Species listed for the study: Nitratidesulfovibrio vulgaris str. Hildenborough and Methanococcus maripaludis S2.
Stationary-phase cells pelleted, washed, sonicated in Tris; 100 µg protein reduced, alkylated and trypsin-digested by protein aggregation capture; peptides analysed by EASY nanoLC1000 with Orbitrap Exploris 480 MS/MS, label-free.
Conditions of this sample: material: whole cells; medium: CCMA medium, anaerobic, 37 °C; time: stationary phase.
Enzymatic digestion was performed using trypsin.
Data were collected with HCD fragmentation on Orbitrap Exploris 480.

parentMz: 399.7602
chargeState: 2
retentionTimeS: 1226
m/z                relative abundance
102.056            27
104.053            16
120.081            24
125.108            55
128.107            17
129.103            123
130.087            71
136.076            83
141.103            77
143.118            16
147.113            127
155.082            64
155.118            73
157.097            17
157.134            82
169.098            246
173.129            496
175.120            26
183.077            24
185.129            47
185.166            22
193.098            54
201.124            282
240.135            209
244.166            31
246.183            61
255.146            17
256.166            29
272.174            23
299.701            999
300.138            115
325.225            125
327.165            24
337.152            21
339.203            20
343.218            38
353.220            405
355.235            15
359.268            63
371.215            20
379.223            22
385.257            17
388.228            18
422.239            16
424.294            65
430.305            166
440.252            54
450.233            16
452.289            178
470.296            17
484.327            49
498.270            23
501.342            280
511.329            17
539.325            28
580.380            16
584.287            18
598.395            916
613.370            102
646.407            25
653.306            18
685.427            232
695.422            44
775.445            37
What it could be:
- LSPAALVK: 0.99
Modifications: none
Molecular formula: C37H67N9O10
Calculated monoisotopic mass: 797.5011 Da
Backbone bonds with an ion: 7 of 7
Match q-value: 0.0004
Species: Nitratidesulfovibrio vulgaris
What each peak is: 129.103: y_1-H2O | 130.087: y_1-NH3 | 141.103: internal PA-CO | 147.113: y_1 | 157.134: internal AL-CO | 169.098: internal PA | 173.129: a_2 | 185.129: internal AL | 201.124: b_2 | 240.135: internal PAA | 246.183: y_2 | 256.166: internal AAL | 299.701: y_6++ | 327.165: internal SPAA | 343.218: y_7++ | 353.220: internal PAAL | 355.235: internal AALV | 359.268: y_3 | 422.239: b_5-H2O | 430.305: y_4 | 440.252: b_5 | 452.289: internal PAALV | 501.342: y_5 | 598.395: y_6 | 685.427: y_7